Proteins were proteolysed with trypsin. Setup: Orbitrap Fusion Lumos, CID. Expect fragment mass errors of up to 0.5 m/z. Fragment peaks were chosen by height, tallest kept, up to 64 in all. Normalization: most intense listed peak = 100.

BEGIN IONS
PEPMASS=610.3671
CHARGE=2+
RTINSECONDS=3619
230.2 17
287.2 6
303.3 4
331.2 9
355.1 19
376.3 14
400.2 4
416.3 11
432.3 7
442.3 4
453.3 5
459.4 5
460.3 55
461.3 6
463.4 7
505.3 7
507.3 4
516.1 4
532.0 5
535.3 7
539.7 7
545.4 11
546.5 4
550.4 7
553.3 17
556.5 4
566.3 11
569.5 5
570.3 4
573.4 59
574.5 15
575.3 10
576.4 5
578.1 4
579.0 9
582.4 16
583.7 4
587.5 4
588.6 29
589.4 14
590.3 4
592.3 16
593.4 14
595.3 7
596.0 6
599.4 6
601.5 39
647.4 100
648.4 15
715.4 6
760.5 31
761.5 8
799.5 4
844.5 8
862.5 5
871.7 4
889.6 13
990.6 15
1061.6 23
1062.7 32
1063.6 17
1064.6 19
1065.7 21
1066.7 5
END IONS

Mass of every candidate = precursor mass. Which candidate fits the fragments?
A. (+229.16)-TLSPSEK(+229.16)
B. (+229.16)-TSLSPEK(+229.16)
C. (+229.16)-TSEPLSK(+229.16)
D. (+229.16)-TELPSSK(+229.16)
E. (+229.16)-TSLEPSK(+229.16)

The answer is D. In terms of matched b and y ions, the counts are 7 for A, 6 for B, 6 for C, 10 for D and 5 for E.

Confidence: 99%
Ions assigned: y1 +K(+229.16) (376.3), y2 +S (463.4), y3 +S (550.4), y4 +P (647.4), y5 +L (760.5), y6 +E (889.6), b1 +(+229.16)-T (331.2), b2 +E (460.3), b3 +L (573.4), b6 +PSS (844.5), b2-H2O (442.3), a1 (303.3), a2 (432.3), a3 (545.4), prec-H2O²⁺ (601.5), b2 iso1 (461.3), b3 iso1 (574.5), y4 iso1 (648.4), y5 iso1 (761.5)